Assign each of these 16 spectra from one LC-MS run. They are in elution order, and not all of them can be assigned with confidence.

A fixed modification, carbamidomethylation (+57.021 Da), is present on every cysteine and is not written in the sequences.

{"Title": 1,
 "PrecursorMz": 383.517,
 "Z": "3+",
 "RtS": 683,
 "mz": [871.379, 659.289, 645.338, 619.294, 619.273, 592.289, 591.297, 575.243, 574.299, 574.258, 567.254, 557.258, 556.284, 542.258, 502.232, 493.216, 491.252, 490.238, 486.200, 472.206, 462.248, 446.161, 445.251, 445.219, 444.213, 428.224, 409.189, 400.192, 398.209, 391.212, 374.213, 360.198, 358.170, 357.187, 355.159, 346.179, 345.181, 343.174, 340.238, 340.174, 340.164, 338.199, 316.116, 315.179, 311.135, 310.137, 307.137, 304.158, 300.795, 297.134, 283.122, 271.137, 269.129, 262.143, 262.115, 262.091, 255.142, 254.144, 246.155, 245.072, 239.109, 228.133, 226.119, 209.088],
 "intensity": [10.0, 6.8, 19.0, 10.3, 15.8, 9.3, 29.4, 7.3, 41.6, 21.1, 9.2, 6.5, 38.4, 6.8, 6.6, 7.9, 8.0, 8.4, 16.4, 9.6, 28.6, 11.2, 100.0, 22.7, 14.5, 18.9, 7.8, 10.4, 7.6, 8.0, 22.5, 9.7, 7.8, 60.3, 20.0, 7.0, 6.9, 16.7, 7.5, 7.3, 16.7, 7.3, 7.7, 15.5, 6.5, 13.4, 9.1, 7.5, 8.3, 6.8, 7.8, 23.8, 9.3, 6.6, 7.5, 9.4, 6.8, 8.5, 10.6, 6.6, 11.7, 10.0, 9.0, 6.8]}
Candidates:
  MKDEAEAQAR (very strong, 99%)
Marked peaks:
y(2)	246.155
int AQA	271.137
int DEA	316.116
y(3)-NH3	357.187
y(3)	374.213
y(4)-NH3	428.224
y(4)	445.251
b(4)-H2O	486.200
y(5)-H2O	556.284
y(5)-NH3	557.258
y(5)	574.299
b(5)	575.243
y(6)	645.338
y(8)-H2O	871.379

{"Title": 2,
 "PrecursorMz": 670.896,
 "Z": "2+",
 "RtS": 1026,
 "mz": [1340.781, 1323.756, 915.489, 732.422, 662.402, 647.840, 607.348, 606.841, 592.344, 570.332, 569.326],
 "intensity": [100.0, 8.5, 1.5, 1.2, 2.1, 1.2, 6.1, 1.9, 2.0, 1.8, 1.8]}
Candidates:
  RIRPPEPYKGK (strong, 90%)
Marked peaks:
b(9)++	569.326
y(5)	592.344
b(6)-NH3	732.422
y(8)	915.489
precursor	1340.781

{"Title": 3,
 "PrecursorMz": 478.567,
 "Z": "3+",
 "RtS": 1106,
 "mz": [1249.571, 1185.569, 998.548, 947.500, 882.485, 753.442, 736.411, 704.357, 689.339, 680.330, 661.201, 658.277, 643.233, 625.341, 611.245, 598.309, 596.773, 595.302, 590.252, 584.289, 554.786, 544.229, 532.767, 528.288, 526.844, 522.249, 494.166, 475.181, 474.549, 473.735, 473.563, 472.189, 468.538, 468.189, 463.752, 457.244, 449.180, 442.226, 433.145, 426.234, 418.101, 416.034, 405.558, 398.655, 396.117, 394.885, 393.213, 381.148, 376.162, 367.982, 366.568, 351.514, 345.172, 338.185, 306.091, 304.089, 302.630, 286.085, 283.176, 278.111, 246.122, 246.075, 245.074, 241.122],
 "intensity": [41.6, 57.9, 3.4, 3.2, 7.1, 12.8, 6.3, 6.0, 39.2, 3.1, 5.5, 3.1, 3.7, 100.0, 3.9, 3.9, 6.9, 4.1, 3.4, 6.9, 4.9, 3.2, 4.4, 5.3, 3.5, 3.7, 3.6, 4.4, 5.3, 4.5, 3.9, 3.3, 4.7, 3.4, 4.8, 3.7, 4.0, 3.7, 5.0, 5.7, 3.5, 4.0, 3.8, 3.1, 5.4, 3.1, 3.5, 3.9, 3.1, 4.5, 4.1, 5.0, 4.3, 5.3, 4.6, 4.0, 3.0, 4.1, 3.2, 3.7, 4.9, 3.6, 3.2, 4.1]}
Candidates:
  AIGMDEKPAQAM[+15.9949]R (strong, 90%)
Marked peaks:
y(6)++	345.172
y(3)-NH3	376.162
int EKPA	426.234
y(8)++	473.735
y(9)-H2O++	522.249
y(5)-CH4SO	528.288
y(10)++	596.773
y(6)-CH4SO	625.341
y(6)	689.339
y(11)-CH4SO	1185.569
y(11)	1249.571

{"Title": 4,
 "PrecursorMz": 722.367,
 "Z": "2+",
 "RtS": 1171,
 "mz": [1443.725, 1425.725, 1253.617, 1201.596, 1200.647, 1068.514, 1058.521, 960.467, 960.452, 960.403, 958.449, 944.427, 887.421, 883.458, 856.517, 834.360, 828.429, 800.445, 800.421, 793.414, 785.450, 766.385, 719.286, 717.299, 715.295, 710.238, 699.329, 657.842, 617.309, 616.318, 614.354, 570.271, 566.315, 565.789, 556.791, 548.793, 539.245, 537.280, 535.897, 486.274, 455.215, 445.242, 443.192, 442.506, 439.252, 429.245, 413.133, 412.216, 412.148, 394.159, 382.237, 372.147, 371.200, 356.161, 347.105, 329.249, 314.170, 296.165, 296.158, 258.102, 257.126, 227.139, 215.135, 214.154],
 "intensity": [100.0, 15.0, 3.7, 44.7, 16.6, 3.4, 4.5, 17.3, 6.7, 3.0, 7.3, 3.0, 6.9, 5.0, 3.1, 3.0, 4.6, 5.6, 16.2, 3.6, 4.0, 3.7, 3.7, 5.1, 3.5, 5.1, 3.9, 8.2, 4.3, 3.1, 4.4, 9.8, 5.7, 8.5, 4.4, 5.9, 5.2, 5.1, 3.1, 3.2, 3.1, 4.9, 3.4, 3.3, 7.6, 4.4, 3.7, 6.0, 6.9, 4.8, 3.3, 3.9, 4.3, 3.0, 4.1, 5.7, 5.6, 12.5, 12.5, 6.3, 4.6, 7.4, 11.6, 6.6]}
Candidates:
  ELAGLCGEKQNPK (very strong, 99%)
Marked peaks:
a(2)	215.135
y(2)-NH3	227.139
b(3)-H2O	296.158
b(3)	314.170
int KQN	371.200
y(4)	486.274
y(9)++	537.280
y(10)++	565.789
y(5)	614.354
y(12)++	657.842
y(7)	800.421
b(9)	958.449
y(8)	960.452
b(10)-H2O	1068.514
y(11)	1201.596
precursor	1443.725

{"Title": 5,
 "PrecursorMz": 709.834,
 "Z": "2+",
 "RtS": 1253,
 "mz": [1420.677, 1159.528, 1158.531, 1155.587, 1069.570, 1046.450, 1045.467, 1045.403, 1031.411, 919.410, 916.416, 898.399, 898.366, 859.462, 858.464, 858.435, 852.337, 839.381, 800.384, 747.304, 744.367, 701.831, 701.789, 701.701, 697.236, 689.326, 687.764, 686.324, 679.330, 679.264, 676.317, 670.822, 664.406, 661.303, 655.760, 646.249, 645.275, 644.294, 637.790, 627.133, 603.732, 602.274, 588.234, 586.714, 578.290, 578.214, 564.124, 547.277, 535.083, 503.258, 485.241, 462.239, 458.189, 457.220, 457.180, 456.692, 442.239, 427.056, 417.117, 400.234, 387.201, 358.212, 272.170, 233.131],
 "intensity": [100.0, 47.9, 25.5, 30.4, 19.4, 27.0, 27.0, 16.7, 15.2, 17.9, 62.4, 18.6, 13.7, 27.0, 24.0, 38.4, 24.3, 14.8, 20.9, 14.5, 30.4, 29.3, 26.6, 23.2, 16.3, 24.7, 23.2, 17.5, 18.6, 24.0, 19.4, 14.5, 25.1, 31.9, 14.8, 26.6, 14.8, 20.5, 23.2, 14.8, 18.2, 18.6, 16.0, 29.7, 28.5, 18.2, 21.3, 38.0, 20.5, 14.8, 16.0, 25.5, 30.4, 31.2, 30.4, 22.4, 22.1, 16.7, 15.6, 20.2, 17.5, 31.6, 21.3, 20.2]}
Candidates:
  M[+15.9949]IIEGDGQTADPR (very strong, 99%)
Marked peaks:
a(2)	233.131
y(2)	272.170
y(3)	387.201
b(4)-H2O	485.241
b(4)	503.258
y(7)	744.367
y(9)-H2O	898.399
y(9)	916.416
y(10)	1045.467
y(11)	1158.531

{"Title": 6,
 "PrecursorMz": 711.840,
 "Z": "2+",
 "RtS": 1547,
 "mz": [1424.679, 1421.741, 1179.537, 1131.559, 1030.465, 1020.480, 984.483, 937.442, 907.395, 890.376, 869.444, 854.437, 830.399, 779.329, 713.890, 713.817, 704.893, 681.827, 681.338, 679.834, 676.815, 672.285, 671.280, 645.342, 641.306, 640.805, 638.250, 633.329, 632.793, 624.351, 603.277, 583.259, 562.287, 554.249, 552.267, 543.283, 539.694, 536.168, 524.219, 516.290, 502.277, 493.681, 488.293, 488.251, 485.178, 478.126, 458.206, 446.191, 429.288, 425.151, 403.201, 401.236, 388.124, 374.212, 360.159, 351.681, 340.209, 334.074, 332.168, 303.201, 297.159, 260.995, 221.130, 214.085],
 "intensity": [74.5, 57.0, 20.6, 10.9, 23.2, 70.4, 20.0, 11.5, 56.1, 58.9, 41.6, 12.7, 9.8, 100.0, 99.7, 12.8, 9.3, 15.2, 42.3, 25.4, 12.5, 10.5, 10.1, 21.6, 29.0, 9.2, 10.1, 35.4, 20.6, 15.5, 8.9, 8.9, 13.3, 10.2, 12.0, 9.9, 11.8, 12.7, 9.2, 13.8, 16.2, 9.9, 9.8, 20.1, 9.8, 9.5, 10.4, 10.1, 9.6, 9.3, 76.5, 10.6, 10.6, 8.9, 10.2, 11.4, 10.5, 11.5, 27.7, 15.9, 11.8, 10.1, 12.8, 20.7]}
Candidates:
  AALM[+15.9949]IQGCGSDVGK (strong, 90%)
Marked peaks:
y(3)	303.201
int LM[+15.9949]I	374.212
b(4)	403.201
a(5)	488.293
b(5)	516.290
y(6)	562.287
y(12)++	640.805
y(8)	779.329
y(9)-NH3	890.376
y(9)	907.395
y(10)	1020.480

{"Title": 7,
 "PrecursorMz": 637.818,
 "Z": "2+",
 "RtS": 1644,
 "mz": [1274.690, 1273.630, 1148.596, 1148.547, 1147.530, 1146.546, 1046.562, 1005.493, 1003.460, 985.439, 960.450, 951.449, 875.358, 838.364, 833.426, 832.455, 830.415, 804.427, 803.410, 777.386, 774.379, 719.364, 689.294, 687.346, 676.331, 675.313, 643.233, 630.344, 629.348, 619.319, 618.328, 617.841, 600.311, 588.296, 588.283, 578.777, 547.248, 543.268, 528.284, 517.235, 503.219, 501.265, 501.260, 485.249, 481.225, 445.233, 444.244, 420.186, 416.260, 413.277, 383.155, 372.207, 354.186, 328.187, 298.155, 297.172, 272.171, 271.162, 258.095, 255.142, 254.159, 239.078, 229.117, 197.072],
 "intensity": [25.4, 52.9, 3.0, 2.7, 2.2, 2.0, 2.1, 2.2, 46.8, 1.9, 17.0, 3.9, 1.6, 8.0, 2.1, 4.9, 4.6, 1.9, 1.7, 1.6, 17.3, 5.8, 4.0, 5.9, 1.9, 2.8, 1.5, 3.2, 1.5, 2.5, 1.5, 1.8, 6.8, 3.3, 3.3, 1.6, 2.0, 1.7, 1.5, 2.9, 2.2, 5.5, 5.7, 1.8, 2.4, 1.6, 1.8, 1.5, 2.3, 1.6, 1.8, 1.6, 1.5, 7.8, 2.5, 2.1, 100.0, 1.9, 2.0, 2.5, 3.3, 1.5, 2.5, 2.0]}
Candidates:
  KWWSSGVGDPR (very strong, 99%)
Marked peaks:
y(2)-H2O	254.159
y(2)-NH3	255.142
y(2)	272.171
b(2)-H2O	297.172
b(2)-NH3	298.155
b(3)	501.260
b(4)	588.296
y(6)	600.311
b(5)	675.313
y(7)	687.346
y(8)	774.379
y(9)	960.450
b(9)-H2O	985.439
b(9)	1003.460
y(10)	1146.546
Probable co-eluting peptide: KDSILSTDAGLR (2+), giving y(4) 416.260, b(4) 444.244, y(7) 719.364, y(8) 832.455

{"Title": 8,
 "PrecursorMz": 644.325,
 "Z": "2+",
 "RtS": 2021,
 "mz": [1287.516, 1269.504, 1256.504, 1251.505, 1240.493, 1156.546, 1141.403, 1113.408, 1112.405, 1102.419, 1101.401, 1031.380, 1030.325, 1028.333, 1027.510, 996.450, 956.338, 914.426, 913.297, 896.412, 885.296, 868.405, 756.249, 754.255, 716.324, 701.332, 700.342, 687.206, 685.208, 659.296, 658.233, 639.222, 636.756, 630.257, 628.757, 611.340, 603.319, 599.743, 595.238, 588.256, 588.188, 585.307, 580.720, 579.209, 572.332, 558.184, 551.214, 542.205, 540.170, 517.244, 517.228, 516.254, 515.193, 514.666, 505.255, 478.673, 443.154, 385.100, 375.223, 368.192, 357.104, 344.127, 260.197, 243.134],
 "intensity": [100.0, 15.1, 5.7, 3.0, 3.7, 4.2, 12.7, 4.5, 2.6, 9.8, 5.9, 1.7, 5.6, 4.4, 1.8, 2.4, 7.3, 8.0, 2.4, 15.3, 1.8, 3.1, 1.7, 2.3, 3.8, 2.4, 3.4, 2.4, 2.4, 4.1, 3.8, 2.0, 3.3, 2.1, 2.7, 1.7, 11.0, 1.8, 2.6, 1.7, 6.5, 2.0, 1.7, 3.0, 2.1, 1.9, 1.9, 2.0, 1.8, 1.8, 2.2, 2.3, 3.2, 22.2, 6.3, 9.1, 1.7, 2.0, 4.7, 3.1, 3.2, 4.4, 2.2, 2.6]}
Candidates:
  SGEKDAAGPTLEI (strong, 90%)
Marked peaks:
y(2)-H2O	243.134
b(11)-H2O++	505.255
b(5)	517.228
y(5)	572.332
y(6)-H2O	611.340
b(7)	659.296
b(8)	716.324
b(10)-H2O	896.412
b(10)	914.426
b(11)	1027.510
b(12)	1156.546

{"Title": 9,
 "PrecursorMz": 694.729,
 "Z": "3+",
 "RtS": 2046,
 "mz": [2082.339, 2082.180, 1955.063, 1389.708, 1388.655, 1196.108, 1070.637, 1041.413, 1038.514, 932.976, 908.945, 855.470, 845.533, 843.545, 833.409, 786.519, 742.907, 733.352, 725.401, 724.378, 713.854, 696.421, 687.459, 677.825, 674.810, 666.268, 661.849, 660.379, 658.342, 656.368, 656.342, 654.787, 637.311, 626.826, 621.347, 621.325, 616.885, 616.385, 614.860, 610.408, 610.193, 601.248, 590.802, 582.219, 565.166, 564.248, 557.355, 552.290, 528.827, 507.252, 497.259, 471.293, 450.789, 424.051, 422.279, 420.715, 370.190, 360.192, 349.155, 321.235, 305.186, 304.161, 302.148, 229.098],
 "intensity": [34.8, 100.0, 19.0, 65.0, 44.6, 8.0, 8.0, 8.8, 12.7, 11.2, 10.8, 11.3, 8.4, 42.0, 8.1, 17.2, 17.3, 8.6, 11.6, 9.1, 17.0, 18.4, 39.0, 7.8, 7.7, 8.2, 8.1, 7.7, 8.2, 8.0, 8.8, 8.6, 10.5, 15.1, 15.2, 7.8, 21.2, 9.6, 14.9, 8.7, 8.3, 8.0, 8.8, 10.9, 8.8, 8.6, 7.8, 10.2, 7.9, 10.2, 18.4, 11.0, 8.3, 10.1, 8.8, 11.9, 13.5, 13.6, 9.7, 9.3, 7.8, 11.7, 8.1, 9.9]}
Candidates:
  KLLDQGQAGDNVGVLLRGTK (strong, 90%)
Marked peaks:
y(3)	305.186
y(8)++	422.279
y(10)++	528.827
y(5)-NH3	557.355
y(12)++	614.860
y(6)	687.459
y(15)++	742.907
y(7)	786.519
y(8)	843.545
y(17)-H2O++	855.470
precursor	2082.180

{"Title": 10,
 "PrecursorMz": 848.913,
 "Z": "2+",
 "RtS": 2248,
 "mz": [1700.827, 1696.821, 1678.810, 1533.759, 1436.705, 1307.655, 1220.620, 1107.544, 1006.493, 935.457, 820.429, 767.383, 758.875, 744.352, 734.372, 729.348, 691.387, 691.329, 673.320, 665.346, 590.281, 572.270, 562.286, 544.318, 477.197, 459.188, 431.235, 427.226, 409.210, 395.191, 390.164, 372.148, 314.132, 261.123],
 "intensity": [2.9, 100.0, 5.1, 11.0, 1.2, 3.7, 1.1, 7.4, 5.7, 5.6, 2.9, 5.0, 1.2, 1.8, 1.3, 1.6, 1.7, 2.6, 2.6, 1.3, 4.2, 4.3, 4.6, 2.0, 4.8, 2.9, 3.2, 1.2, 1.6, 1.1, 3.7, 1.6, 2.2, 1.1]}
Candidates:
  YPESITADEFLQQR (very strong, 99%)
Marked peaks:
b(2)	261.123
int PES	314.132
b(3)	390.164
y(3)	431.235
b(4)-H2O	459.188
b(4)	477.197
y(4)	544.318
a(5)	562.286
b(5)-H2O	572.270
b(5)	590.281
b(6)-H2O	673.320
b(6)	691.329
y(5)	691.387
b(7)-H2O	744.352
y(13)++	767.383
y(6)	820.429
y(7)	935.457
y(8)	1006.493
y(9)	1107.544
y(10)	1220.620
y(11)	1307.655
y(12)	1436.705
y(13)	1533.759
precursor	1696.821

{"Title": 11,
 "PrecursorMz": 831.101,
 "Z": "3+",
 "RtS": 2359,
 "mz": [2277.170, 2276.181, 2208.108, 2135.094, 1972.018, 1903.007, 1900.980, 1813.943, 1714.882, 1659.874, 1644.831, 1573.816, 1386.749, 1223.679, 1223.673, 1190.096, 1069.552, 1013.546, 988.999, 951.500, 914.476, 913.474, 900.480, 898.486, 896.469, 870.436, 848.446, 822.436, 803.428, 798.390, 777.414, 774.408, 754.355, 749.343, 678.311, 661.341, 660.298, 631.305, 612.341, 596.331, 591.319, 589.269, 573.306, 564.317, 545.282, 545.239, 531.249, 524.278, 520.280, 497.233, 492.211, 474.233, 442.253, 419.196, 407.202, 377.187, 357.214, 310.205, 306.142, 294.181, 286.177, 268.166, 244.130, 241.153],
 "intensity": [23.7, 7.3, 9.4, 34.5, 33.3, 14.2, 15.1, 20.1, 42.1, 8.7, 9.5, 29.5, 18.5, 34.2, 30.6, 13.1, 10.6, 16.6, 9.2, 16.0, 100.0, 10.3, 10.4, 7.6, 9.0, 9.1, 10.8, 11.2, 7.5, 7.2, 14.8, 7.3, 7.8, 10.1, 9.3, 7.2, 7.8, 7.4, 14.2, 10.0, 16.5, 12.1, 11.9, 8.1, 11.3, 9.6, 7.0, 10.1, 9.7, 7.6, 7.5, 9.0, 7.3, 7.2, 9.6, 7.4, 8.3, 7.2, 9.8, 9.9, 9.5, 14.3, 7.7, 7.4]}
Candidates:
  LTAAYASVAAGEYPIVPHGVTEFK (very strong, 99%)
Marked peaks:
int TAA	244.130
b(3)-H2O	268.166
b(3)	286.177
y(2)	294.181
b(4)	357.214
b(5)	520.280
y(4)	524.278
b(6)-H2O	573.306
b(6)	591.319
y(11)++	612.341
b(8)	777.414
y(15)++	822.436
b(9)	848.446
y(8)-H2O	896.469
y(17)-H2O++	898.486
y(8)	914.476
y(9)	1013.546
y(11)	1223.679
y(12)	1386.749
y(16)	1714.882
y(17)	1813.943
y(18)	1900.980
y(19)	1972.018
y(20)	2135.094
y(22)	2277.170

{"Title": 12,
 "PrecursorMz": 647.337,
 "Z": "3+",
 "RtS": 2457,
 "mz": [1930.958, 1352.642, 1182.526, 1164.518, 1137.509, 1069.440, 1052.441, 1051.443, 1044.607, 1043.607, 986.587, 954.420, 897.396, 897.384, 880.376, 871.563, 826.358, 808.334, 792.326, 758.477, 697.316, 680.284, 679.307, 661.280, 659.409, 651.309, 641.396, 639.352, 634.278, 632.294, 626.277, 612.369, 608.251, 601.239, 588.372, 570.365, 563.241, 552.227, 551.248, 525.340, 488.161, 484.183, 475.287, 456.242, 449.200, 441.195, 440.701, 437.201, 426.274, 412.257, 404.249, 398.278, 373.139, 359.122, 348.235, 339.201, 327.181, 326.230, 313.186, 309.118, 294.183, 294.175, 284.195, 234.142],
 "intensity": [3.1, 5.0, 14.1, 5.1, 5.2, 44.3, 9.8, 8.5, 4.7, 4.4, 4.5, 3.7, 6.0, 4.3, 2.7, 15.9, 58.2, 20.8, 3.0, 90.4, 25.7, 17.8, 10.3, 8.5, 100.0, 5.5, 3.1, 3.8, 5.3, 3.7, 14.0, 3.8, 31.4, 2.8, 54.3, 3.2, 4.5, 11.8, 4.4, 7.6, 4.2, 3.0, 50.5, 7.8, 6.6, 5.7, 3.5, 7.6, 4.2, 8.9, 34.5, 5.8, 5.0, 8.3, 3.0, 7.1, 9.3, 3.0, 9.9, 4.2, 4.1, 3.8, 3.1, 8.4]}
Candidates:
  QPIDDGAEAGDIVAIAGLSK (very strong, 99%)
Marked peaks:
y(2)	234.142
int IVA	284.195
int AIAG	313.186
b(3)	339.201
int DDGA	359.122
y(4)	404.249
b(4)-NH3	437.201
int PIDD	441.195
y(5)	475.287
b(5)-H2O	551.248
b(5)-NH3	552.227
y(6)-H2O	570.365
y(6)	588.372
b(6)	626.277
y(7)-H2O	641.396
y(7)	659.409
b(7)-H2O	679.307
b(7)-NH3	680.284
b(7)	697.316
y(8)	758.477
b(8)	826.358
y(9)	871.563
b(9)-NH3	880.376
b(9)	897.396
b(10)	954.420
y(10)	986.587
y(11)	1043.607
y(11) M+1	1044.607
b(11)-H2O	1051.443
b(11)-H2O M+1	1052.441
b(11)	1069.440
b(12)-H2O	1164.518
b(12)	1182.526
b(14)	1352.642

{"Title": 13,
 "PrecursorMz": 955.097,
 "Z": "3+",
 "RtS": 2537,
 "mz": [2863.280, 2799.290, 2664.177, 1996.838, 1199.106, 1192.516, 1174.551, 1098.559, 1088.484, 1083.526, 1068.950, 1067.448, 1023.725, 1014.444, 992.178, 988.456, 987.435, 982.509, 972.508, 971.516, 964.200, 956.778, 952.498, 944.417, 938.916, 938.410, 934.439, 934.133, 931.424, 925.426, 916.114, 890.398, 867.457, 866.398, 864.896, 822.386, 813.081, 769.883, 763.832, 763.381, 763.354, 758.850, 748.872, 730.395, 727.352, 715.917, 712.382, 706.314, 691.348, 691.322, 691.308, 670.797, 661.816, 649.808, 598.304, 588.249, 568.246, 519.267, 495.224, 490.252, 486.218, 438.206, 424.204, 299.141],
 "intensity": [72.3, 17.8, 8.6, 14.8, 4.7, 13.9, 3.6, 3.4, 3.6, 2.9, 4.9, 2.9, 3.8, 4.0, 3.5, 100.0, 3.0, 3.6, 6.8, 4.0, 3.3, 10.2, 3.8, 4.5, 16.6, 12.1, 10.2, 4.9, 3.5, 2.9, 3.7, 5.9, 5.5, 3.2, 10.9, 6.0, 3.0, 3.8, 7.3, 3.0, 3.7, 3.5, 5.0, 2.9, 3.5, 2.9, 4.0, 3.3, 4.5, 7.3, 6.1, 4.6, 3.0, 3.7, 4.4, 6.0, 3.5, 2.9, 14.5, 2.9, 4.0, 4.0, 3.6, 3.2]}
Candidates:
  AQGFNVLHPMGWDAFGM[+15.9949]PAENAAMER (strong, 90%)
Marked peaks:
y(9)-NH3++	486.218
y(10)++	568.246
y(11)-NH3++	588.249
y(6)	691.322
b(7)-H2O	712.382
b(13)++	727.352
b(7)	730.395
b(16)++	864.896
b(8)	867.457
y(25)+++	931.424
b(17)++	938.410
b(17)++ M+1	938.916
y(9)	988.456
y(19)++	1067.448
y(11)	1192.516
y(18)	1996.838
y(24)	2664.177
precursor	2863.280

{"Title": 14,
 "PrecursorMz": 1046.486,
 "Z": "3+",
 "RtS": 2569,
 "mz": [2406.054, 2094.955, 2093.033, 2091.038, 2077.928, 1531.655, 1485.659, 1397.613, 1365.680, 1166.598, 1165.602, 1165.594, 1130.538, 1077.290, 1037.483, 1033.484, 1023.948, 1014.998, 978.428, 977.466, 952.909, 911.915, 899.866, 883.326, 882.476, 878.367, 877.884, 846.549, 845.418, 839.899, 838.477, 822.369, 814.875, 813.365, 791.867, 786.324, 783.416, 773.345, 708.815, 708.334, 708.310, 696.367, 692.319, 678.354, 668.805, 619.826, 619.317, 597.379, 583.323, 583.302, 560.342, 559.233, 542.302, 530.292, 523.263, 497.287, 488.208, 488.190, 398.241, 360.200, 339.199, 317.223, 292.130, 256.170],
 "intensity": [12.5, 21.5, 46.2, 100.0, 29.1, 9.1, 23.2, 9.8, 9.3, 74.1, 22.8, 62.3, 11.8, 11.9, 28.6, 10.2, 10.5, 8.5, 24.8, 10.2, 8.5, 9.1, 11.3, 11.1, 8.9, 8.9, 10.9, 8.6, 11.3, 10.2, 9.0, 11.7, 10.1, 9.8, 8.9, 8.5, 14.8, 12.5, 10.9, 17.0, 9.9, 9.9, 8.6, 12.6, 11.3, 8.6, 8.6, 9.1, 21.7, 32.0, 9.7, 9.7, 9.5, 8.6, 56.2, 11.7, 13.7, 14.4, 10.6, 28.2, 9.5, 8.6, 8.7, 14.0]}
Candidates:
  AIAAGASTAMMGSM[+15.9949]FAGTEEAPGEVFLYQGR (moderate, 80%)
  AIAAGASTAMM[+15.9949]GSMFAGTEEAPGEVFLYQGR (very weak, 10%)
The peaks do not settle the modification site.
Marked peaks (best match):
b(3)	256.170
y(3)	360.200
y(4)	523.263
b(7)	542.302
y(10)++	583.302
y(5)-NH3	619.317
b(9)-H2O	696.367
y(6)	783.416
b(10)	845.418
y(7)	882.476
b(12)	1033.484
y(10)	1165.602
y(12)	1365.680
y(27)-NH3++	1397.613
b(16)	1485.659
y(22)-H2O	2406.054

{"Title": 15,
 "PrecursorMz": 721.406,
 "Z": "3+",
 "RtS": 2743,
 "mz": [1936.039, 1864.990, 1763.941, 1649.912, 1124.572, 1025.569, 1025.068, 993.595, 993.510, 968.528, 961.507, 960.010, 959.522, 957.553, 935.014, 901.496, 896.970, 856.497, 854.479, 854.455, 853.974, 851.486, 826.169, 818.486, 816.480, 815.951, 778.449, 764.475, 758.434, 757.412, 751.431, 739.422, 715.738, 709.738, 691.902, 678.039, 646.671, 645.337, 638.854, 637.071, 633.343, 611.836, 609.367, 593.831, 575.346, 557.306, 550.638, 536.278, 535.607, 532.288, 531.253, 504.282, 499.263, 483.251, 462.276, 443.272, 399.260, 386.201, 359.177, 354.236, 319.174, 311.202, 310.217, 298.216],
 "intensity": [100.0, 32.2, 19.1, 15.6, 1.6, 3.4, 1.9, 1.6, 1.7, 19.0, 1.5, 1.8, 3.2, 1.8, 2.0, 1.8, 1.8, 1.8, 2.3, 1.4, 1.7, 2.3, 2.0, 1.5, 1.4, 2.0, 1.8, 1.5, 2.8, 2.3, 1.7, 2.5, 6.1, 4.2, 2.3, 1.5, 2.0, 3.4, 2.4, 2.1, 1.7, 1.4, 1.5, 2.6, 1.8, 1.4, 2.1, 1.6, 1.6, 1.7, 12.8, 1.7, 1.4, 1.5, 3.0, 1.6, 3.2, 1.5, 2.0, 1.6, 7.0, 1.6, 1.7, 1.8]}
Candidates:
  LLATGGPAVLFEHVLLPDGSR (very strong, 99%)
Marked peaks:
b(3)	298.216
y(3)	319.174
b(4)	399.260
y(5)	531.253
precursor-NH3+++	715.738
y(7)-H2O	739.422
y(7)	757.412
b(16)++	816.480
y(16)++	853.974
y(16)++ M+1	854.479
y(8)	856.497
y(19)-H2O++	959.522
y(19)-NH3++	960.010
y(19)++	968.528
y(20)++	1025.068
y(20)++ M+1	1025.569
y(15)	1649.912
y(17)	1763.941
y(18)	1864.990
y(19)	1936.039

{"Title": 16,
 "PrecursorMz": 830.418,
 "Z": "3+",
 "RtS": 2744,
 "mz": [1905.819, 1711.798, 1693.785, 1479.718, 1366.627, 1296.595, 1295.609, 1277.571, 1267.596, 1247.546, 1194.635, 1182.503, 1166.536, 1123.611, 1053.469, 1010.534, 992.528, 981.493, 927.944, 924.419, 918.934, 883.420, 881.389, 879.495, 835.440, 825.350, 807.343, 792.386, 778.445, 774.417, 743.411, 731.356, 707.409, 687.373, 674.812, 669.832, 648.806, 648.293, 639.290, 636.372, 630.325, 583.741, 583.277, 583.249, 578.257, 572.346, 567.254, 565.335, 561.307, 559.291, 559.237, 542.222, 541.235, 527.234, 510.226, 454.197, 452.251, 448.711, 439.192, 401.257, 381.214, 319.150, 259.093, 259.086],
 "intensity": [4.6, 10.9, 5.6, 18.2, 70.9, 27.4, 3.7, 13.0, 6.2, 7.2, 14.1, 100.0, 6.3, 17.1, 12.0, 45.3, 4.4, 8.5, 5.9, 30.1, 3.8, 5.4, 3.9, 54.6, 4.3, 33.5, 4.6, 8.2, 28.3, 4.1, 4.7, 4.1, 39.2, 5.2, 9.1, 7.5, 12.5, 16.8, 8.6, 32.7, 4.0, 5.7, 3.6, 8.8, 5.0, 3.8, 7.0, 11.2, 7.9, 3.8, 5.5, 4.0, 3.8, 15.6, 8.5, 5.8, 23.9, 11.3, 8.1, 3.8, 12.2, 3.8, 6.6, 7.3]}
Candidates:
  TAHEAGGSNVEELALMTAAALAYAK (very strong, 99%)
Marked peaks:
int EE	259.093
y(3)	381.214
b(4)	439.192
y(4)	452.251
b(10)-NH3++	454.197
b(11)++	527.234
y(5)	565.335
b(6)	567.254
y(6)	636.372
b(13)-H2O++	639.290
b(13)++	648.293
b(14)-H2O++	674.812
y(7)	707.409
b(15)-H2O++	731.356
y(15)-H2O++	774.417
y(8)	778.445
b(9)-H2O	807.343
b(9)	825.350
y(9)	879.495
b(19)-NH3++	918.934
b(10)	924.419
y(10)-H2O	992.528
y(10)	1010.534
b(11)	1053.469
y(11)	1123.611
b(12)	1182.503
b(13)-H2O	1277.571
b(14)	1366.627
b(15)	1479.718
b(17)-H2O	1693.785
b(17)	1711.798

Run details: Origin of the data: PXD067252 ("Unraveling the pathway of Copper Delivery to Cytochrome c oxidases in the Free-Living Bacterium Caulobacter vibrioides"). The sample comes from Caulobacter vibrioides NA1000. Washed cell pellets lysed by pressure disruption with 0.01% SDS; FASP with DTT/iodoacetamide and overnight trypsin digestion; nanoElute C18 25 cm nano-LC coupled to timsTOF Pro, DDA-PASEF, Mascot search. The sample: strain: NA1000; material: whole cells. The proteins had been digested by trypsin. Measurements were performed with timsTOF Pro as the instrument.